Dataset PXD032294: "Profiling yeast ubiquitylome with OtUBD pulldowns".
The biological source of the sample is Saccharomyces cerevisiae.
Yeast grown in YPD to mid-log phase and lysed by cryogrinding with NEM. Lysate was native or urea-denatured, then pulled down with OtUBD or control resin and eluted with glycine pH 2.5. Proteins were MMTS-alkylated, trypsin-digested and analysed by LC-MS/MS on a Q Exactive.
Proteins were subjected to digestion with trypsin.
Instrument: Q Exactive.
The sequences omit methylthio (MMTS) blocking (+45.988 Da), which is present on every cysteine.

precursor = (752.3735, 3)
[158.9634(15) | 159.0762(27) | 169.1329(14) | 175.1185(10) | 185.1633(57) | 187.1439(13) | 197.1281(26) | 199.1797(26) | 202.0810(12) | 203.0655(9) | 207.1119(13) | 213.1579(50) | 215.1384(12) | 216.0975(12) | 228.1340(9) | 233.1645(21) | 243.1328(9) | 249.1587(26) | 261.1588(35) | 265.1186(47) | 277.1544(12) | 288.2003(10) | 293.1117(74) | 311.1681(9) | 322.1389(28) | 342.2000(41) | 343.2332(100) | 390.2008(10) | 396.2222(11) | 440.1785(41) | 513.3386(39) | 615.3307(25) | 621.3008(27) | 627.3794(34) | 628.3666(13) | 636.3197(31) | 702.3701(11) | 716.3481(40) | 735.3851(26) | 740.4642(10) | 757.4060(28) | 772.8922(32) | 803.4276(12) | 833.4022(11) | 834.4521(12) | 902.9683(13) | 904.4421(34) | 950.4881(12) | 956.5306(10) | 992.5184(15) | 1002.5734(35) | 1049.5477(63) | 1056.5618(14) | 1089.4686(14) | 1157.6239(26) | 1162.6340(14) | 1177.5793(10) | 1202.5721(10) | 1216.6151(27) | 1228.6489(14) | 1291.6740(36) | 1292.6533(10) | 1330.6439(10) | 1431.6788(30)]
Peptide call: SAYEFLITNSDEKEN[+0.9840]GIPVK
P(correct): 0.98
PTMs: deamidation on N15
Theoretical neutral mass: 2254.1005 Da
Explained intensity: 25%
Bonds covered: 10 of 19
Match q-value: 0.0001
Source protein: ERAD-associated E3 ubiquitin-protein ligase HRD1 (HRD1, Q08109)
Species: Saccharomyces cerevisiae
Order not fixed by the main ion series: S1-A2, F5-L6, N9-K13, G16-I17, P18-K20
Peaks accounted for: {"b2": 159.0762, "b3": 322.1389, "y3": 343.2332, "int EFL": 390.2008, "int YEF": 440.1785, "y5": 513.3386, "y6": 628.3666, "y13 2+": 716.3481, "y7": 757.4060, "y14 2+": 772.8922, "y16 2+": 902.9683, "y12": 1330.6439}